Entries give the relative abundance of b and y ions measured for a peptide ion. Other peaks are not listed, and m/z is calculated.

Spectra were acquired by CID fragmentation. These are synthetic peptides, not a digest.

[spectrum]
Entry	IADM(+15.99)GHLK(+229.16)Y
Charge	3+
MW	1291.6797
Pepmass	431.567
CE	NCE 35
* 182.081/5 y1
* 185.128/11 b2
* 300.155/2 b3
* 321.139/2 b6^2
* 326.715/1 y3^2
* 377.681/6 b7^2
* 395.245/3 y4^2
* 423.755/6 y5^2
* 497.273/10 y6^2
* 539.339/6 y2
* 554.787/100 y7^2
* 556.310/11 b8^2
* 590.305/73 y8^2
* 641.271/2 b6
* 652.423/3 y3

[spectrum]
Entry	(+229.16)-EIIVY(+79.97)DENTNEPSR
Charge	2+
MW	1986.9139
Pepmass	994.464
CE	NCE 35
* 359.213/61 b1
* 472.297/54 b2
* 473.715/7 y8^2
* 488.246/7 y4
* 585.381/51 b3
* 602.289/9 y5
* 684.449/34 b4
* 703.337/14 y6
* 817.380/28 y7
* 927.479/15 b5
* 946.422/100 y8
* 1042.506/71 b6
* 1061.449/14 y9
* 1171.549/19 b7
* 1285.591/11 b8
* 1304.479/29 y10
* 1386.639/8 b9
* 1403.547/38 y11
* 1500.682/9 b10
* 1516.632/41 y12
* 1629.716/40 y13
* 1813.809/2 b13

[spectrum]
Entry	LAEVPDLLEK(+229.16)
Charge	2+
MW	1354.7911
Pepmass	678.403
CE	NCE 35
* 314.171/13 b3
* 376.276/26 y1
* 413.239/26 b4
* 423.760/2 y5^2
* 472.287/16 y6^2
* 505.318/14 y2
* 510.292/2 b5
* 521.821/3 y7^2
* 586.342/7 y8^2
* 618.402/19 y3
* 621.861/5 y9^2
* 625.319/6 b6
* 731.486/4 y4
* 738.403/12 b7
* 846.513/2 y5
* 851.487/10 b8
* 943.566/100 y6
* 980.530/10 b9
* 1042.635/4 y7

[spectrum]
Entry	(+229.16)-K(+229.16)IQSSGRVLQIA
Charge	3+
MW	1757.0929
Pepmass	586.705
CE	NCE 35
* 203.139/4 y2
* 294.218/19 b1^2
* 350.229/2 y6^2
* 350.760/17 b2^2
* 414.789/26 b3^2
* 444.282/9 y4
* 458.305/15 b4^2
* 501.821/9 b5^2
* 529.801/4 y10^2
* 530.332/8 b6^2
* 543.350/9 y5
* 608.382/6 b7^2
* 657.917/6 b8^2
* 699.451/11 y6
* 700.512/21 b2
* 714.459/17 b9^2
* 756.473/21 y7
* 778.488/100 b10^2
* 835.030/6 b11^2
* 843.505/11 y8
* 930.537/21 y9
* 1058.595/11 y10
* 1059.656/8 b6
* 1171.679/9 y11

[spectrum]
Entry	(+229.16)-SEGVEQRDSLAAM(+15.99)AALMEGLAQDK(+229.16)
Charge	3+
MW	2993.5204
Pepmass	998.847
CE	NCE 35
* 376.276/73 y1
* 446.245/13 b2
* 491.303/27 y2
* 503.266/7 b3
* 560.797/7 y8^2
* 565.786/33 b8^2
* 602.335/13 b4
* 617.339/7 y9^2
* 619.361/33 y3
* 652.858/7 y10^2
* 665.844/20 b10^2
* 690.398/73 y4
* 701.362/27 b11^2
* 731.377/33 b5
* 736.881/33 b12^2
* 761.894/13 y12^2
* 803.482/33 y5
* 810.398/27 b13^2
* 832.931/13 y14^2
* 845.917/20 b14^2
* 859.436/13 b6
* 860.504/100 y6
* 881.436/80 b15^2
* 889.473/7 y15^2
* 932.989/13 y16^2
* 937.978/40 b16^2
* 990.503/13 y17^2
* 1003.498/7 b17^2
* 1068.553/80 y18^2
* 1096.530/33 b19^2
* 1120.587/60 y8
* 1130.564/13 b8
* 1132.582/27 y19^2
* 1153.072/60 b20^2
* 1188.590/40 b21^2
* 1197.104/7 y20^2
* 1217.596/13 b9
* 1233.671/20 y9
* 1246.638/7 y21^2
* 1252.620/20 b22^2
* 1275.149/20 y22^2
* 1304.708/13 y10
* 1310.133/67 b23^2
* 1330.680/7 b10
* 1339.670/7 y23^2
* 1375.745/13 y11
* 1401.717/7 b11

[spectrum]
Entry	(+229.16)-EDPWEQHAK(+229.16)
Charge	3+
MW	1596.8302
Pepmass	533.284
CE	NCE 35
* 292.690/12 y3^2
* 356.719/3 y4^2
* 359.213/2 b1
* 376.276/25 y1
* 421.240/4 y5^2
* 447.313/46 y2
* 474.240/97 b2
* 514.280/4 y6^2
* 562.806/100 y7^2
* 571.292/5 b3
* 576.270/18 b7^2
* 584.372/22 y3
* 611.788/13 b8^2
* 620.320/2 y8^2
* 712.430/6 y4
* 757.372/11 b4
* 841.473/3 y5
* 886.414/15 b5
* 1014.473/14 b6

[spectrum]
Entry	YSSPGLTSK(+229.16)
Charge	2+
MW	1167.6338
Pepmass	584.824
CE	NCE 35
* 339.223/1 y4^2
* 376.276/9 y1
* 416.260/100 y6^2
* 459.777/37 y7^2
* 463.308/17 y2
* 492.209/1 b5
* 503.293/2 y8^2
* 564.355/31 y3
* 605.293/6 b6
* 677.440/4 y4
* 706.341/4 b7
* 734.461/5 y5
* 793.373/2 b8
* 831.514/13 y6
* 918.546/3 y7